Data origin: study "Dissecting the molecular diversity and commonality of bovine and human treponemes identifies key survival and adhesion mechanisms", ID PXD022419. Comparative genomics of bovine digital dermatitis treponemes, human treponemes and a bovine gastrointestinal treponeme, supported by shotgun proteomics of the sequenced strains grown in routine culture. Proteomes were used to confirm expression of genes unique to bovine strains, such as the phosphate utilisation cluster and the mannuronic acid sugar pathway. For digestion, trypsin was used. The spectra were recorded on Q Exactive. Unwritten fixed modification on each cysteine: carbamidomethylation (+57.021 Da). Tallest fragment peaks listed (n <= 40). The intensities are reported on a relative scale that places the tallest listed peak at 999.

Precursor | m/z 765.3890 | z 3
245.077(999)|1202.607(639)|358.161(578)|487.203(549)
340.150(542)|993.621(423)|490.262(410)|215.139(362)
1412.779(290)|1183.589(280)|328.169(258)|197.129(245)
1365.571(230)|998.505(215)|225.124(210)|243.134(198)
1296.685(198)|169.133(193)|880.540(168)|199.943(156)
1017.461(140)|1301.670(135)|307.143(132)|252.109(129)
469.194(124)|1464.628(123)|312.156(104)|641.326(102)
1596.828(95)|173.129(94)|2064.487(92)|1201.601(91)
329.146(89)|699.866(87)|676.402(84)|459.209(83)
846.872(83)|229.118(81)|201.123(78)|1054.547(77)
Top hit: VNDAGLEAEVIESINVHEDIK (confidence 90%)
Mods: none
Chemical formula: C98H160N26O37
Calculated monoisotopic mass: 2293.1438 Da
Precursor mass error: +0.6 ppm
Bond coverage: 5 of 20
Observed mass: 2293.145 Da
Explained peaks: [(641.326, "y5"), (1054.547, "y9"), (1183.589, "y10"), (1296.685, "y11"), (329.146, "b3"), (312.156, "y5-18(2+)")]